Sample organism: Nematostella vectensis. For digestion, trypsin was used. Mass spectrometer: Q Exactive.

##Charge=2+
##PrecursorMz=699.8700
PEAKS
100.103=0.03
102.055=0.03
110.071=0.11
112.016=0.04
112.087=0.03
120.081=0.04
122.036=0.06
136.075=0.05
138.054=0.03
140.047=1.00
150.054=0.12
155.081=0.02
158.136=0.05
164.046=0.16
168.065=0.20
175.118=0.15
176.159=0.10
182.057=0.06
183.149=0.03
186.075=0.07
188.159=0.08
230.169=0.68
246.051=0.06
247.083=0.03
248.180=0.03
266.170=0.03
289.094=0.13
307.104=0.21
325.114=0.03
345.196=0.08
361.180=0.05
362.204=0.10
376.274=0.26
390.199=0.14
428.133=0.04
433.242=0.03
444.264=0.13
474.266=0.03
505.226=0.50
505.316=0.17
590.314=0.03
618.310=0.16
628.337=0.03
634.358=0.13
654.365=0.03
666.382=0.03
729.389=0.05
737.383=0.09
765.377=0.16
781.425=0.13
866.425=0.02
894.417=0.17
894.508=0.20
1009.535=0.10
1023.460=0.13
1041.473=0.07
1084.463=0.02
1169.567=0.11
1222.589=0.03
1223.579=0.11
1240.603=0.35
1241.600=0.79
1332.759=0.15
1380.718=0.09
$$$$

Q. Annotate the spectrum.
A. 230.169 intact tag | 505.226 b2 | 376.274 y1 | 894.508 y5 | 894.417 b5 | 505.316 y2 | 765.377 b4 | 618.310 b3 | 390.199 b1 | 781.425 y4 | 1023.460 b6 | 634.358 y3 | 1009.535 y6 | 362.204 a1 | 737.383 a4 | 120.081 imm(F) | 590.314 a3 | 102.055 imm(E) | 866.425 a5

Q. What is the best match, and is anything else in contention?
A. (tmt)-C(cam)DLFEEK(tmt) - near certain

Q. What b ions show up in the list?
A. b1, b2, b3, b4, b5 and b6.